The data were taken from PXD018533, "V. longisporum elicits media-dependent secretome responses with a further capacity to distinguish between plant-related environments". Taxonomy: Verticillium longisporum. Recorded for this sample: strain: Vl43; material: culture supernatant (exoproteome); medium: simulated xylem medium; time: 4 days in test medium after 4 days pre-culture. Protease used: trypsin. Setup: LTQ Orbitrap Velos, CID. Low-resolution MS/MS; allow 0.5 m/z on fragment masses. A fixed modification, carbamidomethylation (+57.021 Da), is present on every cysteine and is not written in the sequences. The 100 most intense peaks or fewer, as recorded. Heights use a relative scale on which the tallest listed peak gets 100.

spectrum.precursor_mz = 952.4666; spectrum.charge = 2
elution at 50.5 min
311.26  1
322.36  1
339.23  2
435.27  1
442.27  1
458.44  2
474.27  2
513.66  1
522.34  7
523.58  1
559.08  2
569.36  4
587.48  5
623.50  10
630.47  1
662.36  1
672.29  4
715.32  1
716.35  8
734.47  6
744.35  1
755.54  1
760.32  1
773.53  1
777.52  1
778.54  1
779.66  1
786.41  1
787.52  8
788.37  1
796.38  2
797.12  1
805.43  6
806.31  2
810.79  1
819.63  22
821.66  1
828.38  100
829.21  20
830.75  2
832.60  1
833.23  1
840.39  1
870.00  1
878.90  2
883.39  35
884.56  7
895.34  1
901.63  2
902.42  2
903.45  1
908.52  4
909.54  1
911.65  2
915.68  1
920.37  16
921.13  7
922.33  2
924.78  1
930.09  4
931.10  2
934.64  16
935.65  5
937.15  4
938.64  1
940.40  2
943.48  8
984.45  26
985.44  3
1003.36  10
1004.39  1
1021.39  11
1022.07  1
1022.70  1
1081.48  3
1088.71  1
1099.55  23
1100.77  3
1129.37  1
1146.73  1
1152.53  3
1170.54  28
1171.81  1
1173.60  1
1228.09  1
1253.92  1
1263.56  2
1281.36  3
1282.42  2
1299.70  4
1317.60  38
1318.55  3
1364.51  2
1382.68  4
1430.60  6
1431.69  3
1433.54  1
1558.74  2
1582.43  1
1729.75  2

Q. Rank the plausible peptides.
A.
1. FTPQIFADTPYTSLM[+15.9949]R: 0.99

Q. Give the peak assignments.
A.
522.34 → y4
623.50 → y5
883.39 → y7
984.45 → y8
1099.55 → y9
1170.54 → y10
1317.60 → y11
1430.60 → y12
828.38 → y14++
878.90 → y15++
587.48 → b5
734.47 → b6
805.43 → b7
920.37 → b8
1021.39 → b9
1281.36 → b11
1382.68 → b12
1081.48 → y9-H2O
1152.53 → y10-H2O
1299.70 → y11-H2O
819.63 → y14-H2O++
569.36 → b5-H2O
716.35 → b6-H2O
787.52 → b7-H2O
902.42 → b8-H2O
1003.36 → b9-H2O
1364.51 → b12-H2O
943.48 → parent-H2O++
806.31 → b7 iso1
884.56 → y7 iso1
985.44 → y8 iso1
1282.42 → b11 iso1
1318.55 → y11 iso1
1431.69 → y12 iso1